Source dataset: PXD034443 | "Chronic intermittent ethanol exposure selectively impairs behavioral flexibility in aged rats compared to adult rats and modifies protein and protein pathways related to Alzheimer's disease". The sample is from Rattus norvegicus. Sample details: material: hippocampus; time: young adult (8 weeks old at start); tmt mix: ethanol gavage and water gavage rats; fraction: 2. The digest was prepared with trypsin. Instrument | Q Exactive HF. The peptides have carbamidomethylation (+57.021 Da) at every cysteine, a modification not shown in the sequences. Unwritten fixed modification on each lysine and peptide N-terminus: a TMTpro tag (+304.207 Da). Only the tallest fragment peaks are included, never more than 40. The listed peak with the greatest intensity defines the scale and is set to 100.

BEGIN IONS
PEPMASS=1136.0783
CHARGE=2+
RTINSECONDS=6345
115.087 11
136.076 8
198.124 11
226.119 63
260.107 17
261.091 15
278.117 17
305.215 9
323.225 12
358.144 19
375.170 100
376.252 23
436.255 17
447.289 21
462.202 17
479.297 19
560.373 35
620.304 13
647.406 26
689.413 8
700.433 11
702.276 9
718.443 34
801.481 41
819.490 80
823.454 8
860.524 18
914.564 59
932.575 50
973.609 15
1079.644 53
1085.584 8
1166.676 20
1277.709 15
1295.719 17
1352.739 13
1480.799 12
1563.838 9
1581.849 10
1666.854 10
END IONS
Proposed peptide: AALSATIFSEGQTLDSPQM, probability 99%
PTMs: only the fixed ones; Formula: C92[13C]7H160N22[15N]2O34S; Precursor mass error: -0.2 ppm; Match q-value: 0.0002; Neutral mass: 2270.142 Da; Order not shown by the fragments: L14-D15, Q18-M19
Labelled peaks:
198.124 → int PQ-CO
226.119 → int PQ
260.107 → y2-H2O
261.091 → y2-NH3
278.117 → y2
305.215 → whole tag
358.144 → y3-NH3
375.170 → y3
376.252 → b1
447.289 → b2
462.202 → y4
560.373 → b3
647.406 → b4
700.433 → b5-H2O
718.443 → b5
801.481 → b6-H2O
819.490 → b6
914.564 → b7-H2O
932.575 → b7
1079.644 → b8
1166.676 → b9
1277.709 → b10-H2O
1295.719 → b10
1352.739 → b11
1480.799 → b12
1563.838 → b13-H2O
1581.849 → b13